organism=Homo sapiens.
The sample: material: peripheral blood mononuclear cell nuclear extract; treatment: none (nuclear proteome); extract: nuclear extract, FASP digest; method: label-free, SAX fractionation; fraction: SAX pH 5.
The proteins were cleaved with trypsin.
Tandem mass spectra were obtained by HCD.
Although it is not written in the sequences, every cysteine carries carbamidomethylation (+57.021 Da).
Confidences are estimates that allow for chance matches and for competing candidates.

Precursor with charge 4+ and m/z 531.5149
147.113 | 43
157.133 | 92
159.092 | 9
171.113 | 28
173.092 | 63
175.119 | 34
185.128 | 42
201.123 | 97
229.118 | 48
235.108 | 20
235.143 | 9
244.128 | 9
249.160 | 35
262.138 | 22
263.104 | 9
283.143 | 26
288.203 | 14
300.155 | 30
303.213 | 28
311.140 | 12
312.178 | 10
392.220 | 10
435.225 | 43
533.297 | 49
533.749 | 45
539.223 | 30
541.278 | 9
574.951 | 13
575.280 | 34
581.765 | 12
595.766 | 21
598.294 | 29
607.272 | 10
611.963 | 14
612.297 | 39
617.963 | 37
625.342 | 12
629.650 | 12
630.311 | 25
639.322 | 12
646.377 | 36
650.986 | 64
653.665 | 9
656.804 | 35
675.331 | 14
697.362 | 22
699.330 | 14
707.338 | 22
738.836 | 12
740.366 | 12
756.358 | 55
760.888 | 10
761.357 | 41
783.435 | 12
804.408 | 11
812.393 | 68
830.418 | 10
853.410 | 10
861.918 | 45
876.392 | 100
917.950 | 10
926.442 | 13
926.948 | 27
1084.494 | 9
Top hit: TAVEDSDKAYM[Oxidation]LHIGTLDK
Certainty: 0.99
Precursor error: +2.5 ppm
Taxon: Homo sapiens
Precursor neutral mass: 2122.030 Da
Ions assigned: y17(3+) = 650.986 | b2 = 173.092 | y5 = 533.297 | y15(2+) = 861.918 | y1 = 147.113 | y16(3+) = 617.963 | y6 = 646.377 | int. AVE = 300.155 | y16(2+) 13C = 926.948 | y2 = 262.138 | y15(3+) = 574.951 | y16(2+) = 926.442 | y11(2+) = 639.322 | y7 = 783.435 | y14(2+) = 804.408 | y7(2+) = 392.220 | y15-NH3(2+) = 853.410 | y13(2+) = 760.888 | y2-H2O = 244.128